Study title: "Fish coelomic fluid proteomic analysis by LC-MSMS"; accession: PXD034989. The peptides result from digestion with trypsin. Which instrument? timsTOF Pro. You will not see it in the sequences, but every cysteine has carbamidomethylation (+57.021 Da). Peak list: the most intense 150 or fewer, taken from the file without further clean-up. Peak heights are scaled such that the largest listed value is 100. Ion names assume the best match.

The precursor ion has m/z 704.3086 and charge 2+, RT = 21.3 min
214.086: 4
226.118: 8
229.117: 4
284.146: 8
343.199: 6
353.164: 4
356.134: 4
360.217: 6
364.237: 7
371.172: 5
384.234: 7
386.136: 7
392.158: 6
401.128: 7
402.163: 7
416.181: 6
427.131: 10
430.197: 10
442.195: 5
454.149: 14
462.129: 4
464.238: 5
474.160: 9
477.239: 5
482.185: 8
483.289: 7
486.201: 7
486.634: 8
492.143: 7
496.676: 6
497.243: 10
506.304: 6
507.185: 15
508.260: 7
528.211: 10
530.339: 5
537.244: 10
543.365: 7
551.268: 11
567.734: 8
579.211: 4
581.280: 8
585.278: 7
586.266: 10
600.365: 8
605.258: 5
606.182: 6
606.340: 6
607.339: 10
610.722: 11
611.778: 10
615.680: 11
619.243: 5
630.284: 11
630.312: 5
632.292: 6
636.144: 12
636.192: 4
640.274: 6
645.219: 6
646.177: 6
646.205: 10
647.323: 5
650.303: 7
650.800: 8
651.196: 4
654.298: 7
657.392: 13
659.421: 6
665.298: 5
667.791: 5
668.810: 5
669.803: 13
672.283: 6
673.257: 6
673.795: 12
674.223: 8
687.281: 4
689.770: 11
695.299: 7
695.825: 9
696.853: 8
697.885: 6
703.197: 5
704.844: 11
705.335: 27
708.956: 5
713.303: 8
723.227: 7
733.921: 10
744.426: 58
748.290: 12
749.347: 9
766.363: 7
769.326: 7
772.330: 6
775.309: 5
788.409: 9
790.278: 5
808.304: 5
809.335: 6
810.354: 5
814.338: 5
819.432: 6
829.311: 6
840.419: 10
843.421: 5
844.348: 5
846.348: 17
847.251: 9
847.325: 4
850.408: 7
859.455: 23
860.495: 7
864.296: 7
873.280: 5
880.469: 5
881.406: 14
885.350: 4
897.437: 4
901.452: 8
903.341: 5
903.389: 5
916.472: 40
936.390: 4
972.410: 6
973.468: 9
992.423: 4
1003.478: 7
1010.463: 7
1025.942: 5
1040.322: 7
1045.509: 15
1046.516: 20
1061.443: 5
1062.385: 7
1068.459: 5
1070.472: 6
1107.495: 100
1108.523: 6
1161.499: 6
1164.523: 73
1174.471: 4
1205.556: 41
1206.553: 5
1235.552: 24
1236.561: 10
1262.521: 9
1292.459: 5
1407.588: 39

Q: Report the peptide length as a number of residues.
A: Length: 14 residues.

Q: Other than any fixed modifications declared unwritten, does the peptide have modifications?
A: Nope.

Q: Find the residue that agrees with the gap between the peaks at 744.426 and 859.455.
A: Spacing 115.029 -> aspartate (D), residue mass 115.027.

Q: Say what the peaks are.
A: b4+ = 492.143; y6+ = 600.365; b6-H2O+ = 646.177; y7+ = 657.392; prec-H2O++ = 695.299; y8+ = 744.426; b9-H2O+ = 847.251; y9+ = 859.455; y10+ = 916.472; y11+ = 1045.509; b12+ = 1174.471; y12+ = 1205.556; y12+ iso1 = 1206.553

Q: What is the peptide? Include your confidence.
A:
#1 DSCEGDSGGPLVSK (very high, 99%)

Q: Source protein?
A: Acrosin (LOC116037490, A0A8C9XPT4, Sander lucioperca), residues 569 to 582.

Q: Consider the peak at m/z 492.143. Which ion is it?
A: The peak at m/z 492.143 comes from b4+, that is, the first 4 residues (DSCE), charge 1+.